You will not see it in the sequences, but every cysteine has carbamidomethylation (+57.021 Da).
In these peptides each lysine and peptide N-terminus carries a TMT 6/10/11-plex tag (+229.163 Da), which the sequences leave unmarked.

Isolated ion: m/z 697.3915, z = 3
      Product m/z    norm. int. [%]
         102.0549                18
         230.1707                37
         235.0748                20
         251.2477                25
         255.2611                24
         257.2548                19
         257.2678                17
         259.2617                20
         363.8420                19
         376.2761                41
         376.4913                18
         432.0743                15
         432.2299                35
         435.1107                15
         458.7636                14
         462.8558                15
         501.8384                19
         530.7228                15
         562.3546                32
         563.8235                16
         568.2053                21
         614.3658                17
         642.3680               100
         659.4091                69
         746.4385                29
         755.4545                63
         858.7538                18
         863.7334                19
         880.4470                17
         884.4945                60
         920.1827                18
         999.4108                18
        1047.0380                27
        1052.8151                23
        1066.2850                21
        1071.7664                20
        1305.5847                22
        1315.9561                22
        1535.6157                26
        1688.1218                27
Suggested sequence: SDPLLEISM[+15.9949]ISPWK 99%
Mods: oxidation on M9
Precursor error: -0.4 ppm
Explained intensity: 47%
Backbone bonds with an ion: 8 of 13
Observed mass: 2089.153 Da
Labelled peaks:
- imm(E), 102.0549
- whole tag, 230.1707
- internal SM[+15.9949], 235.0748
- y1, 376.2761
- b2, 432.2299
- y2, 562.3546
- b4, 642.3680
- y3, 659.4091
- y4, 746.4385
- b5, 755.4545
- b6, 884.4945

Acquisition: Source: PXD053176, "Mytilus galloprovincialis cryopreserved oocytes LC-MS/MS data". Species sampled: Mytilus galloprovincialis. Sample details: material: oocytes; multiplexed conditions: seawater control, DMSO 1.5 M, ethylene glycol 1.5 M, each cryoprotectant with flash freezing or monitored slow freezing; fraction: 6. The digestion used trypsin. Note that the instrument was LTQ Orbitrap Elite.